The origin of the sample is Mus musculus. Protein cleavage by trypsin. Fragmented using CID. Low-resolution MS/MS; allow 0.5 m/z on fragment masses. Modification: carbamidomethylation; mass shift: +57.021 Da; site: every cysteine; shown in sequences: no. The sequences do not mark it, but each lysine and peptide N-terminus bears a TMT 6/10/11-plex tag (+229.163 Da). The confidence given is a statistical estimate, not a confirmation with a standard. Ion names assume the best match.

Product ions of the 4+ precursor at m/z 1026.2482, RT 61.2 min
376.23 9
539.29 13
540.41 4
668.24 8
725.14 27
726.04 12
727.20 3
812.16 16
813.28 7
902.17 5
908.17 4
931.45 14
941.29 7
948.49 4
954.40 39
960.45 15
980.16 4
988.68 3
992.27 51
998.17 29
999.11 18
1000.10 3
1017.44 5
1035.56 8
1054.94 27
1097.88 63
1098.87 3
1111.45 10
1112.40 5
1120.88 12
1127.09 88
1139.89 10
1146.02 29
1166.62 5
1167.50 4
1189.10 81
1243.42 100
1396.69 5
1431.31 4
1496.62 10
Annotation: 376.23 [y_1]; 539.29 [y_2]; 540.41 [y_2 isotope]; 668.24 [y_3]; 725.14 [y_4]; 726.04 [y_4 isotope]; 812.16 [y_5]; 813.28 [y_5 isotope]; 902.17 [b_6]; 941.29 [y_6]; 954.40 [y_25 3+]; 998.17 [y_7]; 999.11 [y_7 isotope]; 1097.88 [b_29 3+]; 1111.45 [y_8]; 1112.40 [y_8 isotope]; 1166.62 [b_19 2+]; 1431.31 [y_25 2+]; 1496.62 [b_26 2+]
Candidate: SHLGMFPQNSTSEANRDTETGTEASILGESGEYK
Match confidence: strong, 90%
PTMs: only the fixed ones; Explained intensity: 38%; Protein match: Peptidyl-tRNA hydrolase 2, mitochondrial (Ptrh2, Q8R2Y8); Species: Mus musculus; Neutral mass: 4100.964 Da; Residues the ladder does not order: S1-F6, P7-N9, S10-E19, T20-I26